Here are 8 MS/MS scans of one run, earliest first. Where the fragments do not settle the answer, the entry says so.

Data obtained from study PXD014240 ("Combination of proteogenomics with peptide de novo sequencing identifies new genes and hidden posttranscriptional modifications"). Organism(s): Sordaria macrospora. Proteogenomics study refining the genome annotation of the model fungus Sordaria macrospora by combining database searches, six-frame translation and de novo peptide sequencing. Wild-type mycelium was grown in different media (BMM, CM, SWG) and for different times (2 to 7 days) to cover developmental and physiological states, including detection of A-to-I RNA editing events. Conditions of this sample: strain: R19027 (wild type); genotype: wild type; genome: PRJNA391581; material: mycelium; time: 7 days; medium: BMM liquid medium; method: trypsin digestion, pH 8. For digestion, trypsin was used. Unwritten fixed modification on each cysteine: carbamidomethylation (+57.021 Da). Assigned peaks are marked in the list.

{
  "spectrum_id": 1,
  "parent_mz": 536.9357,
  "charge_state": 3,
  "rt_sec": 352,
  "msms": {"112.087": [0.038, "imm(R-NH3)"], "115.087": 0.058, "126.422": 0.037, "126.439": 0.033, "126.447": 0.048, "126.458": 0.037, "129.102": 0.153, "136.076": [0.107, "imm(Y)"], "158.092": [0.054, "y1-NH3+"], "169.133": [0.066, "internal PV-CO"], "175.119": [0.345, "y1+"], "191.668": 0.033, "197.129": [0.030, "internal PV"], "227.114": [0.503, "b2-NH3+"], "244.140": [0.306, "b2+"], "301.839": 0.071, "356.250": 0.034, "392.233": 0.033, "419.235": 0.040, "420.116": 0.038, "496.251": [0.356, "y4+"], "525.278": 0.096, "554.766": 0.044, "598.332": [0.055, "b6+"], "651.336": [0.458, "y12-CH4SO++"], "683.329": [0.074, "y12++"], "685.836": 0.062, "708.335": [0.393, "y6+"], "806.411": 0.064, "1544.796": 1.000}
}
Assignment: SRPVSAM(ox)RPDGTYR 0.90
Molecular formula: C66H109N23O22S; Cleavages seen: 5 of 13; Source protein: PWWP domain-containing protein (SMACR_04341, A0A8S9A1I4); Measured neutral mass: 1607.785 Da

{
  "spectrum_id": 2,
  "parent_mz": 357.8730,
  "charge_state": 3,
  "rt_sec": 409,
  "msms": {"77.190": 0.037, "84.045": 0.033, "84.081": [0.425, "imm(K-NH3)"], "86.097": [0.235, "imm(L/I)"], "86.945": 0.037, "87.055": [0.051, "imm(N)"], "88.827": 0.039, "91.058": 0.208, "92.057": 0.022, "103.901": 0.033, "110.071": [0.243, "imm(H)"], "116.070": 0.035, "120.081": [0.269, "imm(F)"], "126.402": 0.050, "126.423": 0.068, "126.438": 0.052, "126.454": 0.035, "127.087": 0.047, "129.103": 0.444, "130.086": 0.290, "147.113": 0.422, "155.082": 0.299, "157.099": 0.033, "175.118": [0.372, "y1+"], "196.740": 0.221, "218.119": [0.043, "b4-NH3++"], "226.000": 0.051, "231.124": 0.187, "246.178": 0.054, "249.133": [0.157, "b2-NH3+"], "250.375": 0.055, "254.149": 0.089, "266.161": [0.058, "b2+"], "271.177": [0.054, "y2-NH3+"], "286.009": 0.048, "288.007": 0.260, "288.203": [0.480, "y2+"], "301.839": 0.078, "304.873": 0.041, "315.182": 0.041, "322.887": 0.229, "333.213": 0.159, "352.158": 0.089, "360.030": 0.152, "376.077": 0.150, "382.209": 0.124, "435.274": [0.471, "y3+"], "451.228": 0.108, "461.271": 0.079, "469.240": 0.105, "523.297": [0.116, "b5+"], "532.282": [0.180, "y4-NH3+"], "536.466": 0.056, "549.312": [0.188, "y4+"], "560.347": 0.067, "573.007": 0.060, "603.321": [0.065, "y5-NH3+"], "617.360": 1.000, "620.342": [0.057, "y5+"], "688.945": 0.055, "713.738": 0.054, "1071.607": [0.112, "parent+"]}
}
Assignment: KHVSANFIR 0.99
Molecular formula: C48H78N16O12; Cleavages seen: 6 of 8; Source protein: RFA2 protein (SMACR_04802, A0A8S9A6W6); Measured neutral mass: 1070.597 Da

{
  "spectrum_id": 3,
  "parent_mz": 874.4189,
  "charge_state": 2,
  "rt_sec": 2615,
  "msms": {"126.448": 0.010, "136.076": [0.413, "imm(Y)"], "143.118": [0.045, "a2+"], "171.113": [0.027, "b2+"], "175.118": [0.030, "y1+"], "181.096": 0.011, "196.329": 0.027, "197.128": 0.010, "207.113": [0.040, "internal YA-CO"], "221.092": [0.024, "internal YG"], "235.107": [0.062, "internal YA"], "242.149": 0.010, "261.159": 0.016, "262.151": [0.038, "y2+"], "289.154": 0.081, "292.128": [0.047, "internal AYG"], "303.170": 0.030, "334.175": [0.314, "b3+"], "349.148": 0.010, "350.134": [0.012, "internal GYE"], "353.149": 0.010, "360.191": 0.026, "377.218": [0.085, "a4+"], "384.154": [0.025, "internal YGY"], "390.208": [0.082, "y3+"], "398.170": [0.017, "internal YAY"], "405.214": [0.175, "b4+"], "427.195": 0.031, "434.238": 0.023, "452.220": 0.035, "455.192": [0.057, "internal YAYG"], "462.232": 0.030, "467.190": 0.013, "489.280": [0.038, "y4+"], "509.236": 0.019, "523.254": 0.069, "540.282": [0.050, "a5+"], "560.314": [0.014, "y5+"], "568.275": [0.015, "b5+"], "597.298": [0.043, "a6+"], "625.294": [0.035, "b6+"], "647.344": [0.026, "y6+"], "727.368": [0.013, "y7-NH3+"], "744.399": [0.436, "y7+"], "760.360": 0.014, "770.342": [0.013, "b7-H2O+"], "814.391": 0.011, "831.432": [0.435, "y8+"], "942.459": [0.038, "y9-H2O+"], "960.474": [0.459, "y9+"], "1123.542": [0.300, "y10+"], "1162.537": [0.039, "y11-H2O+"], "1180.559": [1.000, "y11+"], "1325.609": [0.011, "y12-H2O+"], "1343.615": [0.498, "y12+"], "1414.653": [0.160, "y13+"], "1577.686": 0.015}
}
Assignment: GIYAYGYESPSAVQSR 0.99
Molecular formula: C78H114N20O26; Cleavages seen: 14 of 15; Source protein: RNA helicase (SMACR_03934, A0A8S9A2D7); Measured neutral mass: 1746.823 Da

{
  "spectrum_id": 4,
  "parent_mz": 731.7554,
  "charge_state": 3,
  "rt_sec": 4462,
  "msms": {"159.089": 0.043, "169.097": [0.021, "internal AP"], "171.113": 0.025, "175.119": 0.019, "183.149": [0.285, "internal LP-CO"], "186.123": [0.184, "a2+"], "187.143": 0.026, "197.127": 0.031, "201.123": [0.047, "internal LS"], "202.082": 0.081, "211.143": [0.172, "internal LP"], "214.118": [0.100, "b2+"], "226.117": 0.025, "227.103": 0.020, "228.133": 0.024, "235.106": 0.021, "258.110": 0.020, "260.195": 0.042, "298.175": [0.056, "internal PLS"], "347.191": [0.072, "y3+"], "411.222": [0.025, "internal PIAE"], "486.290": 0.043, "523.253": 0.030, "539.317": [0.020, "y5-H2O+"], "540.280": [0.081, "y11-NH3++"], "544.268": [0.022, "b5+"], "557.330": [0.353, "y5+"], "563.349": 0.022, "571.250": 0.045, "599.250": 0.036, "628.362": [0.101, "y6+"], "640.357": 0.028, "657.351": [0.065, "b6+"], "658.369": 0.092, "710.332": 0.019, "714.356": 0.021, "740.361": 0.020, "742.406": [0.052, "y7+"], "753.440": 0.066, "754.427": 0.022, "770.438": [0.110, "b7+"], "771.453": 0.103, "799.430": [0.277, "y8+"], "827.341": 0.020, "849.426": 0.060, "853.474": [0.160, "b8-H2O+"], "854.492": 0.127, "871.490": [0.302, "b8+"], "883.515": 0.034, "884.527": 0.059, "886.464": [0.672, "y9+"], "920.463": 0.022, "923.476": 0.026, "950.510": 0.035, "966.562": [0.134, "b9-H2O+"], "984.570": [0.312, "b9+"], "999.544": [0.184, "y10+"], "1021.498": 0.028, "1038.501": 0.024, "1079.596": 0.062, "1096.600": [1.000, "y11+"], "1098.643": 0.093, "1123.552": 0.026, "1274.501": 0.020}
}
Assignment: NVSDKLITILPLSGNAPIAEK 0.99
Molecular formula: C98H169N25O31; Cleavages seen: 14 of 20; Source protein: FAD-binding PCMH-type domain-containing protein (SMACR_03171, A0A8S9A6Z9); Measured neutral mass: 2192.244 Da

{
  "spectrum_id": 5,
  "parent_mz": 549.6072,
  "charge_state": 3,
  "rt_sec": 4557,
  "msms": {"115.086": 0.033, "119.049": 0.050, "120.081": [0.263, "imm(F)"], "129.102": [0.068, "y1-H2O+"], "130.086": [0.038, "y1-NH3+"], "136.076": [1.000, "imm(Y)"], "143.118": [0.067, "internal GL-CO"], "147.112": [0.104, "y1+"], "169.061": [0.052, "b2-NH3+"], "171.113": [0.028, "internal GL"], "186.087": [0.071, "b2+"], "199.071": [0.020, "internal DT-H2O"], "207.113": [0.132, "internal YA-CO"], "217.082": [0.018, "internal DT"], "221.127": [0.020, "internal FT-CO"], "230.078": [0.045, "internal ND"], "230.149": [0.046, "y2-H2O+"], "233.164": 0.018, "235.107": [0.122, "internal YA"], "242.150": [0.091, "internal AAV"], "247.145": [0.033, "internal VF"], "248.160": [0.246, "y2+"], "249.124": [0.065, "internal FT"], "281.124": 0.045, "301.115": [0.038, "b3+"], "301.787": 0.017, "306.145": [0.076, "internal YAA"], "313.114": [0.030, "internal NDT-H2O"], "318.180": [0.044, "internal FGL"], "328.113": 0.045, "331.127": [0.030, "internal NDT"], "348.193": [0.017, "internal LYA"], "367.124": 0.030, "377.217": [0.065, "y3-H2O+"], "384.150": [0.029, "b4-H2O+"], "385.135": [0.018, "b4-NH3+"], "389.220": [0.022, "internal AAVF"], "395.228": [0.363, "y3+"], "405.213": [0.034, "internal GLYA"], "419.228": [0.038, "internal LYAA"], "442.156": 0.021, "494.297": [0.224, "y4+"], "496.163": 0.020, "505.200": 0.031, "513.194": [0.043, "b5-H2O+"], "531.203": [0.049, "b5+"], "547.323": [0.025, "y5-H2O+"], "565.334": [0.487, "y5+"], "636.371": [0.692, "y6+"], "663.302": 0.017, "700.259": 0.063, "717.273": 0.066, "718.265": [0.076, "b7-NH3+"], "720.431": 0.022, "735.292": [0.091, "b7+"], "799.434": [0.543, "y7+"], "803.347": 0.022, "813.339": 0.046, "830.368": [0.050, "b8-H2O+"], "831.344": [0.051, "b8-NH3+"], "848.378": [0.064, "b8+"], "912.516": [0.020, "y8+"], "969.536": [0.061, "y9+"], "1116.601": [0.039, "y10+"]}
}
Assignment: ANDTEFGLYAAVFTK 0.99
Molecular formula: C76H111N17O24; Cleavages seen: 12 of 14; Source protein: aldehyde dehydrogenase (NAD(+)) (SMACR_03900, A0A8S8ZNS5); Measured neutral mass: 1645.800 Da

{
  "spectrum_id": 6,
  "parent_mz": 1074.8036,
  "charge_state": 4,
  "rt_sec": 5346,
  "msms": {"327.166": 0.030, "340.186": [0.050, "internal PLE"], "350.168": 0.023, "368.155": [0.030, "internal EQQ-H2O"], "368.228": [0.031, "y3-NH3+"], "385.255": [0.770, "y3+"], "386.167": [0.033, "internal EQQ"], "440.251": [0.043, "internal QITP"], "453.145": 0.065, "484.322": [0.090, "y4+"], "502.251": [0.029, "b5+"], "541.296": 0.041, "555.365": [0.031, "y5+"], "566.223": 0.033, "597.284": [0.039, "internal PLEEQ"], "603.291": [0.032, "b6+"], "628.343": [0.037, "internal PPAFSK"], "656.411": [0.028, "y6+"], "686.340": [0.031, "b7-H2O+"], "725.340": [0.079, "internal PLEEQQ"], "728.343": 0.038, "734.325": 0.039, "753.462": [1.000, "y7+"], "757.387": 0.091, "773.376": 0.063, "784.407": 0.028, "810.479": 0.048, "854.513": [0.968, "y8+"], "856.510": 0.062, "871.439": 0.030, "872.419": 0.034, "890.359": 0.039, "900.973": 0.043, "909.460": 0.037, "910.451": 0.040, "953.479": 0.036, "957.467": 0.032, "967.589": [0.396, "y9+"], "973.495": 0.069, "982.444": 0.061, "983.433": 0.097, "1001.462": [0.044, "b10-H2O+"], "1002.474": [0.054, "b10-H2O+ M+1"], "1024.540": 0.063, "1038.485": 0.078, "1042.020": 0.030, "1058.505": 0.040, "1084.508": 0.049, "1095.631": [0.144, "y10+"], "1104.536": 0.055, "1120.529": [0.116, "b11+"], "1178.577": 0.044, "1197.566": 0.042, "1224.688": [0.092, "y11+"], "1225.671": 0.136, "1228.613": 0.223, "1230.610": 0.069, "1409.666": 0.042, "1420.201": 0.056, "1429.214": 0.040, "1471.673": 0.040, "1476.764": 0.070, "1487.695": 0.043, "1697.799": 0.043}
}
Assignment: SSVIDTTDSLTPPAFSKEPVAGFPLEEQQEQITPTAVPIR 0.90
Molecular formula: C191H303N47O65; Cleavages seen: 12 of 39; Source protein: non-specific serine/threonine protein kinase (SMACR_07255, A0A8S8ZHY9); Measured neutral mass: 4295.185 Da

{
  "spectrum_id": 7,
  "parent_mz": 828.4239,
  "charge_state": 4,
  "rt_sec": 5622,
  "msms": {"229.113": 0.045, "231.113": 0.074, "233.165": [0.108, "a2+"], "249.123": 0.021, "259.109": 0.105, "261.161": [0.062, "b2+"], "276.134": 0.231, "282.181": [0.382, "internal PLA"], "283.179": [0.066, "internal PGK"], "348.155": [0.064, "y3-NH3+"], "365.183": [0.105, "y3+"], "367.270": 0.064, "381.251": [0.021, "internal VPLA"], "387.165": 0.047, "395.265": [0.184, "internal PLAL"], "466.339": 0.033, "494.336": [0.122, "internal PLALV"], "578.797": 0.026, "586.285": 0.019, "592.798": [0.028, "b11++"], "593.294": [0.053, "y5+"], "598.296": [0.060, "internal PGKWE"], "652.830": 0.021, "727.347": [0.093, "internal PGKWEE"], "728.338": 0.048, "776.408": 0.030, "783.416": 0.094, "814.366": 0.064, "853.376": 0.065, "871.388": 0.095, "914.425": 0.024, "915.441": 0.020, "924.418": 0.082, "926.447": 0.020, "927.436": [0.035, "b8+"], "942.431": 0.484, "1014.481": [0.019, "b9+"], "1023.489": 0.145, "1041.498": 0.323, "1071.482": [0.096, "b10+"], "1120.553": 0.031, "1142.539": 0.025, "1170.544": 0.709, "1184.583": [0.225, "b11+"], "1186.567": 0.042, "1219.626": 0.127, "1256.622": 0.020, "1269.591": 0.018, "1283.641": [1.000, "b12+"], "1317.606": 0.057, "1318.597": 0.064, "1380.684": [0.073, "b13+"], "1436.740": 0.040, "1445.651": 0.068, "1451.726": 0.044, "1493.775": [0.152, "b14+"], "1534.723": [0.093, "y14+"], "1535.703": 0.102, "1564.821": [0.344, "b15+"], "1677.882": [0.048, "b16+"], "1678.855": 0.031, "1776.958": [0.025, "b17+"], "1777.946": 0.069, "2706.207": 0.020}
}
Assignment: IFGPEM(ox)HVSGIVPLALVPGKWEESGAVEFQA 0.90
Molecular formula: C153H232N36O44S; Cleavages seen: 13 of 30; Source protein: ATP citrate synthase (acl2, A0A8S8ZNP2); Measured neutral mass: 3309.666 Da

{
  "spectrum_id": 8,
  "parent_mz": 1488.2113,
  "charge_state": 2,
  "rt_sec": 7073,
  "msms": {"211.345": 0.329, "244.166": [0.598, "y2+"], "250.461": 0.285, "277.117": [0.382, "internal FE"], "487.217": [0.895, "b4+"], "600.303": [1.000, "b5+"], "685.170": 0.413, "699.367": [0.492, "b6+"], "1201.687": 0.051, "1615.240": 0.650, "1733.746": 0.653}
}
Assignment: (pyro)-QVFELVQSCASSQDELDSDEALLALPK 0.60
Measured neutral mass: 2974.408 Da